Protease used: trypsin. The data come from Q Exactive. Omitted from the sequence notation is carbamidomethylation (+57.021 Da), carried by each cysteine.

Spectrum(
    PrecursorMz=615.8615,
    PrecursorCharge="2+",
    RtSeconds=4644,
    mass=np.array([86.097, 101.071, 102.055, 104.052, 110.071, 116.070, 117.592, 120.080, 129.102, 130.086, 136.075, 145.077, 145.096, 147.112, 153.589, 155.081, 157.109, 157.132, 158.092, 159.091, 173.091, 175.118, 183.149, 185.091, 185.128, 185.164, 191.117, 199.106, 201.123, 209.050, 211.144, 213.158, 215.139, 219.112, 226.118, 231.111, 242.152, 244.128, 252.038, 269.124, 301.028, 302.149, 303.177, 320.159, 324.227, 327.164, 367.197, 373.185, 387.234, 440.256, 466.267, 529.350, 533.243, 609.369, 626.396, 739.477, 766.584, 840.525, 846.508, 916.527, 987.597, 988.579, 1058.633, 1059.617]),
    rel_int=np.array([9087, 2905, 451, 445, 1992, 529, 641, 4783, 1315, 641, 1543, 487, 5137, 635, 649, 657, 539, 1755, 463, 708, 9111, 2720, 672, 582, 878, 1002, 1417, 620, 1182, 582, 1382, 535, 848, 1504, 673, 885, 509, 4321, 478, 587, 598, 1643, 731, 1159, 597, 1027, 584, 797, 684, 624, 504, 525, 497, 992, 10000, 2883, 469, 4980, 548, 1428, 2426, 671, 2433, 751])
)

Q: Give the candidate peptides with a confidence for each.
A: {"TAAFTLPLLQR": "99%"}

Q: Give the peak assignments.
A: 86.097 is L/I immonium, 101.071 is Q immonium, 120.080 is F immonium, 145.096 is a2, 155.081 is b2-H2O, 157.109 is y1-H2O, 158.092 is y1-NH3, 173.091 is b2, 175.118 is y1, 183.149 is LP-CO internal, 191.117 is AF-CO internal, 211.144 is LP internal, 215.139 is TL internal, 219.112 is AF internal, 226.118 is b3-H2O, 244.128 is b3, 302.149 is AFT-H2O internal, 303.177 is y2, 320.159 is AFT internal, 324.227 is LPL internal, 373.185 is b4-H2O, 529.350 is y4, 609.369 is y5-NH3, 626.396 is y5, 739.477 is y6, 840.525 is y7, 987.597 is y8, 1058.633 is y9

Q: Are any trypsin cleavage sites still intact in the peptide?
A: Missed cleavages: none.

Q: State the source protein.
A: DEAD-box ATP-dependent RNA helicase RhpA (deaD, A0A0K2GCU7), residues 70 to 80.